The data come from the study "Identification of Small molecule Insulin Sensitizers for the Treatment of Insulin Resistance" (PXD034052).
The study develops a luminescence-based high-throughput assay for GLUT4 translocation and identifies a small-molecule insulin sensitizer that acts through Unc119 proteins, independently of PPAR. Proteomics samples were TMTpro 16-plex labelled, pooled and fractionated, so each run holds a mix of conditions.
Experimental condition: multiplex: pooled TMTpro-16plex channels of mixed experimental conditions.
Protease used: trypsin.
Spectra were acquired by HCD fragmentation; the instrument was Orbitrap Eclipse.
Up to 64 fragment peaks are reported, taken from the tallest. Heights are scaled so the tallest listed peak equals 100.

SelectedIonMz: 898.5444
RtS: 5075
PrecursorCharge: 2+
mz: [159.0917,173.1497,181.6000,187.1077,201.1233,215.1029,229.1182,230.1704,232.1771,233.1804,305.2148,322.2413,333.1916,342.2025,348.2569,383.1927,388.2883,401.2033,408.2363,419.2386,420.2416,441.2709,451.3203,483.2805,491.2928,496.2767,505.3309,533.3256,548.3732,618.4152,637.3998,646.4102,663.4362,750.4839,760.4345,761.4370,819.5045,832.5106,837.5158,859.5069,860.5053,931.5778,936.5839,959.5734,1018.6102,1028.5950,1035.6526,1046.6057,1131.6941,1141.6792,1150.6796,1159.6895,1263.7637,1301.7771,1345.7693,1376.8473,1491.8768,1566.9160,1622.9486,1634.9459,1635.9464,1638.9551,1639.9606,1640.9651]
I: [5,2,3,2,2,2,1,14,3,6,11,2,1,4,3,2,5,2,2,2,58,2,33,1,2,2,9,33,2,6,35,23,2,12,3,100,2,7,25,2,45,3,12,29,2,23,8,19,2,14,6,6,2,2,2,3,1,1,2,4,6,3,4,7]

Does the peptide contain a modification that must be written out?
Yes, the peptide bears a TMTpro tag on the N-terminus and a TMTpro tag on K10.

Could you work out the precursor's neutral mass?
Subtract 1.00728 from the m/z and multiply the result by 2: 1795.074 Da.

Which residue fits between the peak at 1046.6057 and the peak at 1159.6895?
The spacing of 113.0838 matches leucine or isoleucine (L/I), whose residue mass is 113.0841.

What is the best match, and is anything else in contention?
[+304.2071]-DLIDVVSLWK[+304.2071] (99%)

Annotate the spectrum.
imm W = 159.0917 | internal-VS = 187.1077 | internal-SL = 201.1233 | internal-DV = 215.1029 | internal-ID = 229.1182 | tag ion = 305.2148 | internal-LID = 342.2025 | internal-DVVS = 401.2033 | b1 = 420.2416 | internal-LIDV = 441.2709 | y1 = 451.3203 | a2 = 505.3309 | b2 = 533.3256 | a3 = 618.4152 | y2 = 637.3998 | b3 = 646.4102 | y3 = 750.4839 | b4 = 761.4370 | y4-H2O = 819.5045 | a5 = 832.5106 | y4 = 837.5158 | b5 = 860.5053 | a6 = 931.5778 | y5 = 936.5839 | b6 = 959.5734 | a7 = 1018.6102 | b7-H2O = 1028.5950 | y6 = 1035.6526 | b7 = 1046.6057 | a8 = 1131.6941 | b8-H2O = 1141.6792 | y7 = 1150.6796 | b8 = 1159.6895 | y8 = 1263.7637 | b9 = 1345.7693 | y9 = 1376.8473

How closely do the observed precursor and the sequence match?
By calculation the m/z is 898.5443, which means an error of +0.1 ppm.

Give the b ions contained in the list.
b1, b2, b3, b4, b5, b6, b7, b8 and b9.